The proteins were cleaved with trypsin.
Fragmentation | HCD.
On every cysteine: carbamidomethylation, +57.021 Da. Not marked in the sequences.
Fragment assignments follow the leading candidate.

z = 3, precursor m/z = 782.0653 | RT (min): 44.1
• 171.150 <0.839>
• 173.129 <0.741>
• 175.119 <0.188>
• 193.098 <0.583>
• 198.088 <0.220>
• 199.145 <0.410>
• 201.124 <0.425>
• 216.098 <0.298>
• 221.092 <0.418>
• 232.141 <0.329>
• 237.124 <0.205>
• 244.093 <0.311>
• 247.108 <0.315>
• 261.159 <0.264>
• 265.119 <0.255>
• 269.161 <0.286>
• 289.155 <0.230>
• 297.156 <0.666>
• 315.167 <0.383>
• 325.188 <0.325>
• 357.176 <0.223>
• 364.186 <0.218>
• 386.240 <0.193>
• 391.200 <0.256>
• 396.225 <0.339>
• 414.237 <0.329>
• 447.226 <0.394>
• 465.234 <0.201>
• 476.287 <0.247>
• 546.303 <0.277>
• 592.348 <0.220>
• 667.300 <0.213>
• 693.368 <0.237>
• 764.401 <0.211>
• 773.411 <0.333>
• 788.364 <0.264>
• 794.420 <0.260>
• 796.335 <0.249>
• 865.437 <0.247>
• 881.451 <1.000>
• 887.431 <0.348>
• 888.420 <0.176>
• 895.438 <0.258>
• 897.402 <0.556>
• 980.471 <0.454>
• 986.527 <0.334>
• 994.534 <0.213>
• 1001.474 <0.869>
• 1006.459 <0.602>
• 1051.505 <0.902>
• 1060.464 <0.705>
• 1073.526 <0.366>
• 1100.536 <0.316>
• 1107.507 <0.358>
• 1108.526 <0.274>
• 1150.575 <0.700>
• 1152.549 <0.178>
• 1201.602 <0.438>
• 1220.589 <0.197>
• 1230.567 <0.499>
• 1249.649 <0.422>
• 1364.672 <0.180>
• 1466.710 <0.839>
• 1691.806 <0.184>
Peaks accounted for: 171.15 -> a2, 175.12 -> y1, 199.15 -> b2, 357.18 -> internal DQL, 546.30 -> y5, 693.37 -> y6, 794.42 -> y7, 881.45 -> y8, 895.44 -> y17^2+, 994.53 -> y9, 1073.53 -> y20^2+, 1466.71 -> y14
Shortlist:
1. VVDQLVSHPSCGAISTFNGVTR (0.90)
Chemical formula: C100H162N30O33S; Theoretical neutral mass: 2343.1641 Da; Mass error: +4.2 ppm; Cleavages seen: 9 of 21; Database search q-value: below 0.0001; Neutral mass: 2343.174 Da; Order not fixed by the main ion series: D3-L5, V6-H8, P9-A13, N18-T21
Looks chimeric with: GASVVVADTGDFNAIK (2+), giving 216.10 -> b3, 315.17 -> b4, 414.24 -> b5, 592.35 -> y5, 764.40 -> y7, 980.47 -> y9, 1051.51 -> y10, 1150.58 -> y11, 1249.65 -> y12